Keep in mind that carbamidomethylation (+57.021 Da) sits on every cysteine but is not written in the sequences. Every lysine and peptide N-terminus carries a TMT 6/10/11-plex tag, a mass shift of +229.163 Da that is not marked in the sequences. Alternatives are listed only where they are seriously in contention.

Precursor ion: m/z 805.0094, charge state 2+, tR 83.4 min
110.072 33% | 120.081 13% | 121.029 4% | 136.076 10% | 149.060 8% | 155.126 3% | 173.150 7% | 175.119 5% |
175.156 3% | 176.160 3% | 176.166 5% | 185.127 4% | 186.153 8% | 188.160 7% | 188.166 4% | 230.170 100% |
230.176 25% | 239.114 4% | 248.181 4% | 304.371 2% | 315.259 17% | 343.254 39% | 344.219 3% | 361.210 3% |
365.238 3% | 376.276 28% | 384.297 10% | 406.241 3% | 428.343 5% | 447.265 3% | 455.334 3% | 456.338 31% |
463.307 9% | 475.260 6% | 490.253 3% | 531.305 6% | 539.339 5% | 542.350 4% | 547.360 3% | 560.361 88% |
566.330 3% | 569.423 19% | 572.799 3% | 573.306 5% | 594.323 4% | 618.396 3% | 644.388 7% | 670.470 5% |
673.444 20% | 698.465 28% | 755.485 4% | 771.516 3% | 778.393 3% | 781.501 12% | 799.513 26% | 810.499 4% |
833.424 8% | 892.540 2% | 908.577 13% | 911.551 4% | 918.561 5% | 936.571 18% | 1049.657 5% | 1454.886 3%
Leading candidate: LLLETHLPSK
Confidence: 99%
Could also be: none found
Mods: only the fixed ones; Elemental formula: C69[13C]8H131N15[15N]2O19; Bond coverage: 9 of 9; Protein's organism: Homo sapiens; Observed mass: 1608.004 Da; Order taken from the database: none
Explained peaks: 110.07 Imm-H; 230.17 cleaved tag; 239.11 int(TH); 315.26 a1; 343.25 b1; 376.28 y1; 428.34 a2; 456.34 b2; 463.31 y2; 542.35 y3-H2O; 560.36 y3; 569.42 b3; 670.47 a4; 673.44 y4; 698.47 b4; 771.52 a5; 781.50 b5-H2O; 799.51 b5; 810.50 y5; 908.58 a6; 911.55 y6; 918.56 b6-H2O; 936.57 b6; 1049.66 b7

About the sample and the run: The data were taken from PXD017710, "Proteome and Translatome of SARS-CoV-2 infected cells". Biological source: Homo sapiens. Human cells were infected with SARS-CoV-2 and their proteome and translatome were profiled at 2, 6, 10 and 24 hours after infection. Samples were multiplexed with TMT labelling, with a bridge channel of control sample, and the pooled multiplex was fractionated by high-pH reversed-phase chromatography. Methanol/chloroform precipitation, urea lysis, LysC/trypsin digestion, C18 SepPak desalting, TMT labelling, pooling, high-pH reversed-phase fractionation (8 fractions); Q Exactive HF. Protease: trypsin. The fragmentation method was HCD, and the measurements were made on Q Exactive HF.